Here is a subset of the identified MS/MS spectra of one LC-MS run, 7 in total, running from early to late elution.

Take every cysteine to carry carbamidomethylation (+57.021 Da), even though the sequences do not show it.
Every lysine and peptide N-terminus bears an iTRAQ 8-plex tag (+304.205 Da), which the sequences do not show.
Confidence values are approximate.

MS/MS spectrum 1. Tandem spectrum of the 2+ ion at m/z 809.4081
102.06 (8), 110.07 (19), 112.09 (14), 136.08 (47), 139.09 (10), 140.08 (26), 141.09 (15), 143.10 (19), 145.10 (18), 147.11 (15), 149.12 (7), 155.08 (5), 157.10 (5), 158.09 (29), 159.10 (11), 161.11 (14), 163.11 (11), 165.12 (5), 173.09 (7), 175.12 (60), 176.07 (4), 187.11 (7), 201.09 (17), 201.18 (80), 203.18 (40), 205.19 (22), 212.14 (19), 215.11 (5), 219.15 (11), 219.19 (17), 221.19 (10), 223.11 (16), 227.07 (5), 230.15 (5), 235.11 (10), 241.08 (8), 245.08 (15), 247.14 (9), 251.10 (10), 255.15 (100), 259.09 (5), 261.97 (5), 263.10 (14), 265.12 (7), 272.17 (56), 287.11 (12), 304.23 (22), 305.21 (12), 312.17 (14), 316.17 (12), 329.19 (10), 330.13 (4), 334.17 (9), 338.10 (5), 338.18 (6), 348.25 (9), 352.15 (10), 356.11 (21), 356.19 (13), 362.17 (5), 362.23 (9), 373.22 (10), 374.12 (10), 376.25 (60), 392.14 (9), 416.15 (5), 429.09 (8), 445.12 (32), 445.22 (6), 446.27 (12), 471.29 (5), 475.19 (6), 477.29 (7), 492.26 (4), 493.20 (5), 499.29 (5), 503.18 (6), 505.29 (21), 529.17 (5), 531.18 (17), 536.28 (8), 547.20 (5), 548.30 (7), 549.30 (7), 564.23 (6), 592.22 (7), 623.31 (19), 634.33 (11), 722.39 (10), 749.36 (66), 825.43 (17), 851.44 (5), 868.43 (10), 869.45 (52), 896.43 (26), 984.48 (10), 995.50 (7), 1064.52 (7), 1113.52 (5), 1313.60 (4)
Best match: AEEDFVSYTPR
Match confidence: very strong, 99%
Could also be: -
Precursor error: +1.7 ppm | Intensity explained: 58% | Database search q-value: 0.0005 | Precursor neutral mass: 1616.802 Da | Residues whose order the peaks leave open: none
Matched peaks:
175.12,y1 +R
272.17,y2 +P
373.22,y3 +T
536.28,y4 +Y
623.31,y5 +S
312.17,y5++
722.39,y6 +V
869.45,y7 +F
984.48,y8 +D
1113.52,y9 +E
376.25,b1 +A
505.29,b2 +E
634.33,b3 +E
749.36,b4 +D
896.43,b5 +F
995.50,b6 +V
158.09,y1-NH3
255.15,y2-NH3
356.19,y3-NH3
851.44,y7-H2O
1064.52,b7-H2O
348.25,a1
477.29,a2
868.43,a5
187.11,int. VS
219.15,int. FV-CO
223.11,int. SY-CO
227.07,int. ED-H2O
235.11,int. DF-CO
241.08,int. EE-H2O
245.08,int. ED
247.14,int. FV
251.10,int. SY
259.09,int. EE
263.10,int. DF
265.12,int. YT
316.17,int. FVS-H2O
334.17,int. FVS
352.15,int. SYT
356.11,int. EED-H2O
362.17,int. DFV
374.12,int. EED
392.14,int. EDF
102.06,imm. E
112.09,imm. R-NH3
136.08,imm. Y
305.21,cleaved tag

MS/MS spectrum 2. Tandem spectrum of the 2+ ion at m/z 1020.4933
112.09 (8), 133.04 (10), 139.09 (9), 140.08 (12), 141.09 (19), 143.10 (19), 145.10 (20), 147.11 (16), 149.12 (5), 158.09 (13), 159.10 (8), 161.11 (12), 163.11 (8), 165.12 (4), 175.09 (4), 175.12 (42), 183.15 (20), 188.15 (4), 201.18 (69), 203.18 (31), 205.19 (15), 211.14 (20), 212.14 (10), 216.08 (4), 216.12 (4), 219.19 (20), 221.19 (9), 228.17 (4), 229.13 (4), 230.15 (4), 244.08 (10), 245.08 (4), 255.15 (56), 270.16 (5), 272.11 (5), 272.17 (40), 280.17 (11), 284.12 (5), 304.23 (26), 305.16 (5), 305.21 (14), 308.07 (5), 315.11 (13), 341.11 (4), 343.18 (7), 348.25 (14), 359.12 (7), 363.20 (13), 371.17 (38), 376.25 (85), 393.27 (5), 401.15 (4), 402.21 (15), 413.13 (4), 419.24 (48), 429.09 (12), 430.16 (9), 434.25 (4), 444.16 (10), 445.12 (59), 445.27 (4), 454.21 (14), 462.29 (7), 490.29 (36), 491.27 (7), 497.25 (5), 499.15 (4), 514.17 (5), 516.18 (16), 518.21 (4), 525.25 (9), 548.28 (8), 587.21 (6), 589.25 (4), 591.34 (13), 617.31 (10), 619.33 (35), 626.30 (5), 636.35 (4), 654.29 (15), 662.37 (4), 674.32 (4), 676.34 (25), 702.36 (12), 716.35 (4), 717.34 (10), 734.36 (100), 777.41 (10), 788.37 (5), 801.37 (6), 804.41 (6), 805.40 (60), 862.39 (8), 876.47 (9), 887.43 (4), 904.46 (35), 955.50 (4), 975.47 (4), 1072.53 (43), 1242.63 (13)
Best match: ANEDAVPLCM(+15.99)AEFPR
Match confidence: very strong, 99%
Could also be: -
Precursor error: -1.9 ppm | Intensity explained: 57% | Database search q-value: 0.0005 | Precursor neutral mass: 2038.972 Da | Residues whose order the peaks leave open: P7-A11
Matched peaks:
175.12,y1 +R
272.17,y2 +P
419.24,y3 +F
548.28,y4 +E
376.25,b1 +A
490.29,b2 +N
619.33,b3 +E
734.36,b4 +D
805.40,b5 +A
904.46,b6 +V
158.09,y1-NH3
255.15,y2-NH3
402.21,y3-NH3
702.36,y6-CH4SO
862.39,y7-CH4SO
975.47,y8-CH4SO
1072.53,y9-CH4SO
1242.63,y11-CH4SO
716.35,b4-H2O
717.34,b4-NH3
788.37,b5-NH3
887.43,b6-NH3
348.25,a1
462.29,a2
591.34,a3
777.41,a5
876.47,a6
183.15,int. PL-CO
211.14,int. PL
245.08,int. ED
308.07,int. CM(+15.99)
341.11,int. NED-H2O
359.12,int. NED
371.17,int. PLC
430.16,int. NEDA
518.21,int. PLCM(+15.99)
589.25,int. PLCM(+15.99)A
112.09,imm. R-NH3
133.04,imm. C(cam)
305.21,cleaved tag

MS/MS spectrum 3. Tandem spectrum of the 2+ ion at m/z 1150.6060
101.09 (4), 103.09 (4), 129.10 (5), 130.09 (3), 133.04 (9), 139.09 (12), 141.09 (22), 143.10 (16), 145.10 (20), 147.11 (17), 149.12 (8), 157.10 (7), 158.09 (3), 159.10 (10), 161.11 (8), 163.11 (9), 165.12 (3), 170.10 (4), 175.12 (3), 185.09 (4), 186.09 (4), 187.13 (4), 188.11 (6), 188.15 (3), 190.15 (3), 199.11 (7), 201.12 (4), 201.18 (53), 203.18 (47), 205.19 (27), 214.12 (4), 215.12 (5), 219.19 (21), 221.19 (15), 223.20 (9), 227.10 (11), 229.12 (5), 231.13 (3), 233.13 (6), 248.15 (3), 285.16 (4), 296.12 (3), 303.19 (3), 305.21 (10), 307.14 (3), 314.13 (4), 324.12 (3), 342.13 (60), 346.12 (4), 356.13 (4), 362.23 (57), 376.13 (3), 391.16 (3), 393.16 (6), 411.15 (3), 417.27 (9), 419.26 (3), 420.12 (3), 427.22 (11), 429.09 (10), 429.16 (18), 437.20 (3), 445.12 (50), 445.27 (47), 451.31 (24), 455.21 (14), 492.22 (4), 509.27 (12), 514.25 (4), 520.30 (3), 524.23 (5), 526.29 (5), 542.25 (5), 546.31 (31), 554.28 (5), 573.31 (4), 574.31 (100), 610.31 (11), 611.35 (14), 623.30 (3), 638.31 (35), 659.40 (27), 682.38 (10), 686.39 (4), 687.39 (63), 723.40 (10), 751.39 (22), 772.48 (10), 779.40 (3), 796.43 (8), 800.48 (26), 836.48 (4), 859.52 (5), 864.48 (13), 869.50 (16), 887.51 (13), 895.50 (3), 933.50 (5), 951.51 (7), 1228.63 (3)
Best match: GM(+15.99)ELLSPEDLVNACK
Match confidence: very strong, 99%
Could also be: -
Precursor error: -1.7 ppm | Intensity explained: 40% | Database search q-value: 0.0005 | Precursor neutral mass: 2299.197 Da | Residues whose order the peaks leave open: P7-L10
Matched peaks:
451.31,y1 +K
611.35,y2 +C
682.38,y3 +A
796.43,y4 +N
895.50,y5 +V
362.23,b1 +G
509.27,b2 +M(+15.99)
638.31,b3 +E
751.39,b4 +L
864.48,b5 +L
951.51,b6 +S
779.40,y4-NH3
445.27,b2-CH4SO
574.31,b3-CH4SO
687.39,b4-CH4SO
800.48,b5-CH4SO
887.51,b6-CH4SO
933.50,b6-H2O
1228.63,b9-CH4SO
610.31,a3
723.40,a4
836.48,a5
133.04,imm. C(cam)
305.21,cleaved tag

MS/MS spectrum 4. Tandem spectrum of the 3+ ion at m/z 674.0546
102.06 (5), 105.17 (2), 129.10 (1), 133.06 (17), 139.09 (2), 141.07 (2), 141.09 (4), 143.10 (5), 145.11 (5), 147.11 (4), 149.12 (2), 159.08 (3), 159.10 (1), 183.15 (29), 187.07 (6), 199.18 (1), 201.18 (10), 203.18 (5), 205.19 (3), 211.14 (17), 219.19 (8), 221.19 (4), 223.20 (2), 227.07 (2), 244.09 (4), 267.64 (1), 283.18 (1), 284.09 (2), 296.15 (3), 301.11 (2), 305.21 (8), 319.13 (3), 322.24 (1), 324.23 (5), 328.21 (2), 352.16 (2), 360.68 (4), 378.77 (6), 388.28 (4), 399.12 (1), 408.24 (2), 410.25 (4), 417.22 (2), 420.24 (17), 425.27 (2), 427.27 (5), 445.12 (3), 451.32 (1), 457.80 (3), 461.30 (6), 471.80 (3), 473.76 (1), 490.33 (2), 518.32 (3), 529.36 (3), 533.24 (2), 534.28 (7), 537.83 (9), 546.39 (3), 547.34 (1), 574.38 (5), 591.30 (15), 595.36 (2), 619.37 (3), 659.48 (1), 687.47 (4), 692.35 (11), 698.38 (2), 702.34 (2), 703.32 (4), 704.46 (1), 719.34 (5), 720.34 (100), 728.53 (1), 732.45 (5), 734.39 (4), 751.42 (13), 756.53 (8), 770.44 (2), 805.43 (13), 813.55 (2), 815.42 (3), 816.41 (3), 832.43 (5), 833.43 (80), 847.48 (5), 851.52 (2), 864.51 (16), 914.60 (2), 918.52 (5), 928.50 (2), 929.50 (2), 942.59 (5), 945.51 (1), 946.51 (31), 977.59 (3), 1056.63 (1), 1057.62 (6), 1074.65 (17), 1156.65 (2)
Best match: DNGELLPILKGEN
Match confidence: very strong, 99%
Could also be: -
Precursor error: -2.1 ppm | Intensity explained: 76% | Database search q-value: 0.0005 | Precursor neutral mass: 2019.142 Da | Residues whose order the peaks leave open: G11-E12
Matched peaks:
133.06,y1 +N
319.13,y3 +GE
751.42,y4 +K
864.51,y5 +L
977.59,y6 +I
1074.65,y7 +P
537.83,y7++
420.24,b1 +D
534.28,b2 +N
591.30,b3 +G
720.34,b4 +E
833.43,b5 +L
946.51,b6 +L
1156.65,b8 +PI
851.52,b10++ +LK
244.09,y2-H2O
301.11,y3-H2O
734.39,y4-NH3
847.48,y5-NH3
1056.63,y7-H2O
1057.62,y7-NH3
702.34,b4-H2O
703.32,b4-NH3
815.42,b5-H2O
816.41,b5-NH3
928.50,b6-H2O
692.35,a4
805.43,a5
918.52,a6
159.08,int. GE-CO
183.15,int. LP-CO
187.07,int. GE
211.14,int. LP
324.23,int. LLP
490.33,int. KG
546.39,int. LK
619.37,int. KGE
659.48,int. ILK
732.45,int. LKGE
756.53,int. PILK
813.55,int. PILKG
942.59,int. PILKGE
102.06,imm. E
305.21,cleaved tag
929.50,b6-H2O isotope

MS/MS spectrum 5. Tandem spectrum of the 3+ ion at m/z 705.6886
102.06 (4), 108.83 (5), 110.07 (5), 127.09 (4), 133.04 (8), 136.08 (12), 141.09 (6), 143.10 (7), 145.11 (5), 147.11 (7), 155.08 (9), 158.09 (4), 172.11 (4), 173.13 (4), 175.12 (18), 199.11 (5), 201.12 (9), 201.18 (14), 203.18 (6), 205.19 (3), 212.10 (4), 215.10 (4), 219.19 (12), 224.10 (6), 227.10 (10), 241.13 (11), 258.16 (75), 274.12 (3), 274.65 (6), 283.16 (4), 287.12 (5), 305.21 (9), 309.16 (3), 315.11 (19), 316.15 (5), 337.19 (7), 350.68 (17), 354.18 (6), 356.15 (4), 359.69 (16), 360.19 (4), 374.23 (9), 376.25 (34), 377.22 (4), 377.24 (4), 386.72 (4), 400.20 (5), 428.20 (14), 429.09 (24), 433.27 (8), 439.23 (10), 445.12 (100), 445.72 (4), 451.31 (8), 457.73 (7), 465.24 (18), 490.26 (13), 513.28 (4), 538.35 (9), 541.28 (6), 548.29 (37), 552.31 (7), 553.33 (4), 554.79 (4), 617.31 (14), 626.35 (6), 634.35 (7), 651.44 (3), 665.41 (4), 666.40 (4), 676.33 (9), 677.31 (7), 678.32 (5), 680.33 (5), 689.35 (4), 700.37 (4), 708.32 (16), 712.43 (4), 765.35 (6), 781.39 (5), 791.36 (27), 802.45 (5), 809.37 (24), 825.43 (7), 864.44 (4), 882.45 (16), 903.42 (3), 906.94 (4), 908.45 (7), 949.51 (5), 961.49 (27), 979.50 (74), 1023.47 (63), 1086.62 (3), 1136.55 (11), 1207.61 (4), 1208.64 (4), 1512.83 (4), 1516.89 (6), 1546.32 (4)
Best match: AGDCTVDIPGCLLYTR
Match confidence: very strong, 99%
Could also be: -
Precursor error: -0.2 ppm | Intensity explained: 55% | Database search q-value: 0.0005 | Precursor neutral mass: 2114.044 Da | Residues whose order the peaks leave open: Y14-T15
Matched peaks:
175.12,y1 +R
439.23,y3 +YT
552.31,y4 +L
665.41,y5 +L
825.43,y6 +C
882.45,y7 +G
979.50,y8 +P
490.26,y8++
1207.61,y10 +DI
376.25,b1 +A
433.27,b2 +G
548.29,b3 +D
708.32,b4 +C
809.37,b5 +T
908.45,b6 +V
1023.47,b7 +D
1136.55,b8 +I
158.09,y1-NH3
258.16,y2-H2O
864.44,y7-H2O
961.49,y8-H2O
791.36,b5-H2O
680.33,a4
781.39,a5
127.09,int. PG-CO
155.08,int. PG
173.13,int. TV-CO
201.12,int. TV
215.10,int. VD
274.12,int. CL
315.11,int. PGC
316.15,int. TVD
428.20,int. IPGC
541.28,int. PGCLL
133.04,imm. C(cam)
136.08,imm. Y
305.21,cleaved tag
377.24,b1 isotope

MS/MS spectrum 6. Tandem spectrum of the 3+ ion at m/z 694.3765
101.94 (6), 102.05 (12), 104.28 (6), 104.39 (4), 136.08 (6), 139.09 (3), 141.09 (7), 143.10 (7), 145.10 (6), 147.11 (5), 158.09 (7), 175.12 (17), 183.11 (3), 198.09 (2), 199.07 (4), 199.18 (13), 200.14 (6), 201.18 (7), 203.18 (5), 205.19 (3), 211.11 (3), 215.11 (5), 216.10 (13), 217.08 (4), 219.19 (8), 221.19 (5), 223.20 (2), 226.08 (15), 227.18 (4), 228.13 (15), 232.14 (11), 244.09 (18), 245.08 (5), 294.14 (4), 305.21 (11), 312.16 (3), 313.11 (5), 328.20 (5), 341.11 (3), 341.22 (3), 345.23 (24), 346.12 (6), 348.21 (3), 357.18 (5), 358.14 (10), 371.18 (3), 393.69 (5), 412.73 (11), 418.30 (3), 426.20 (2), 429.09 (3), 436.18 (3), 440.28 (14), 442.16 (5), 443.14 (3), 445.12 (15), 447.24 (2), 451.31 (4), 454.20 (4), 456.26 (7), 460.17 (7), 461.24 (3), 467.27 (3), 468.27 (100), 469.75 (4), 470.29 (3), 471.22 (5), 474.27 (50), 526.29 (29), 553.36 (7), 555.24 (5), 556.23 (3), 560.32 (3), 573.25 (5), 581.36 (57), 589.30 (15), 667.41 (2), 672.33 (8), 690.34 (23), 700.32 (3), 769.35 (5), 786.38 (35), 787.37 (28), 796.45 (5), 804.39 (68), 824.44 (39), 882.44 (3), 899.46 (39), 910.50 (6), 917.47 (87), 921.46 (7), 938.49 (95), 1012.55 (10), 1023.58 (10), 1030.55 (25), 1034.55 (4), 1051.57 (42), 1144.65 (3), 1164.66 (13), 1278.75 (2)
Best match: YINENLIINTDELGR
Match confidence: very strong, 99%
Could also be: -
Precursor error: -1.5 ppm | Intensity explained: 82% | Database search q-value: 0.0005 | Precursor neutral mass: 2080.108 Da | Residues whose order the peaks leave open: N3-E4
Matched peaks:
175.12,y1 +R
232.14,y2 +G
345.23,y3 +L
474.27,y4 +E
589.30,y5 +D
690.34,y6 +T
804.39,y7 +N
917.47,y8 +I
1030.55,y9 +I
468.27,b1 +Y
581.36,b2 +I
824.44,b4 +NE
938.49,b5 +N
1051.57,b6 +L
1164.66,b7 +I
158.09,y1-NH3
215.11,y2-NH3
328.20,y3-NH3
456.26,y4-H2O
672.33,y6-H2O
786.38,y7-H2O
393.69,y7-H2O++
899.46,y8-H2O
1012.55,y9-H2O
921.46,b5-NH3
1034.55,b6-NH3
440.28,a1
553.36,a2
667.41,a3
796.45,a4
910.50,a5
1023.58,a6
198.09,int. NT-H2O
199.07,int. TD-H2O
199.18,int. LI-CO
200.14,int. IN-CO
216.10,int. NT
217.08,int. TD
226.08,int. NE-H2O
227.18,int. LI
228.13,int. IN
244.09,int. NE
245.08,int. DE
341.22,int. NLI
346.12,int. TDE
357.18,int. INE
358.14,int. NEN
460.17,int. NTDE
471.22,int. INEN
102.05,imm. E
136.08,imm. Y
305.21,cleaved tag
787.37,y7-H2O isotope

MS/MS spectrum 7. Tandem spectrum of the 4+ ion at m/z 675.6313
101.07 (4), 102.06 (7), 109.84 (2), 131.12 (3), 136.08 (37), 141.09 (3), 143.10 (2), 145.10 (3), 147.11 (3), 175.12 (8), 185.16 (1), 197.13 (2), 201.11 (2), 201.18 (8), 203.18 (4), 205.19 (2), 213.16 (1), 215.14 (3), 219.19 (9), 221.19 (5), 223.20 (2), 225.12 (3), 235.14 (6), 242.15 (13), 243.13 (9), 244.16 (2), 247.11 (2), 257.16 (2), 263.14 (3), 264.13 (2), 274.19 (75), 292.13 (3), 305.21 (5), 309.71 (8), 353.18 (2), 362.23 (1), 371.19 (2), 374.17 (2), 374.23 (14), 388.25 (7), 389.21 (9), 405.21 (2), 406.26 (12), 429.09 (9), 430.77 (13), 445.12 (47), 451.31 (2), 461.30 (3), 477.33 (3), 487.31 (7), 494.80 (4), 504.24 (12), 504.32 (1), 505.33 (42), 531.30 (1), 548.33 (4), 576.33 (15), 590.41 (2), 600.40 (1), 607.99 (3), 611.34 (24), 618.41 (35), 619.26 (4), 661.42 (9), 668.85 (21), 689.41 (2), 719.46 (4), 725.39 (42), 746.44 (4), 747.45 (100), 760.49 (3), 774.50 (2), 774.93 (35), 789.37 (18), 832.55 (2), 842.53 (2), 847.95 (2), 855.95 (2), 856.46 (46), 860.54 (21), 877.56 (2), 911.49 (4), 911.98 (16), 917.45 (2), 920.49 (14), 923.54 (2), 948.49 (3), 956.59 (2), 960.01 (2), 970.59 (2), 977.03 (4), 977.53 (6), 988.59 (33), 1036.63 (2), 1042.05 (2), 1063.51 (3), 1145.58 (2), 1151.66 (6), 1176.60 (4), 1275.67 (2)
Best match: TVLELQYVLDKLGDDDVR
Match confidence: very strong, 99%
Could also be: -
Precursor error: -1.5 ppm | Intensity explained: 77% | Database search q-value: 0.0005 | Precursor neutral mass: 2698.496 Da | Residues whose order the peaks leave open: L12-G13
Matched peaks:
175.12,y1 +R
274.19,y2 +V
389.21,y3 +D
504.24,y4 +D
619.26,y5 +D
789.37,y7 +LG
611.34,y8++ +K
668.85,y9++ +D
725.39,y10++ +L
774.93,y11++ +V
856.46,y12++ +Y
920.49,y13++ +Q
977.03,y14++ +L
406.26,b1 +T
505.33,b2 +V
618.41,b3 +L
747.45,b4 +E
860.54,b5 +L
988.59,b6 +Q
1151.66,b7 +Y
257.16,y2-NH3
847.95,y12-NH3++
911.49,y13-H2O++
911.98,y13-NH3++
487.31,b2-H2O
600.40,b3-H2O
842.53,b5-H2O
970.59,b6-H2O
477.33,a2
590.41,a3
719.46,a4
832.55,a5
185.16,int. VL-CO
213.16,int. VL
215.14,int. LE-CO
225.12,int. LE-H2O
235.14,int. YV-CO
242.15,int. LQ
243.13,int. LE
263.14,int. YV
264.13,int. QY-CO
292.13,int. QY
353.18,int. ELQ-H2O
371.19,int. ELQ
405.21,int. LQY
548.33,int. DK
661.42,int. LDK
760.49,int. VLDK
774.50,int. LDKL
101.07,imm. Q
102.06,imm. E
136.08,imm. Y
305.21,cleaved tag
977.53,y14++ isotope

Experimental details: Source species: Rattus rattus. Recorded for this sample: material: INS-1E insulinoma cells; strain: INS-1E. Cleavage enzyme: trypsin. MS/MS on LTQ Orbitrap Velos, fragmentation by HCD.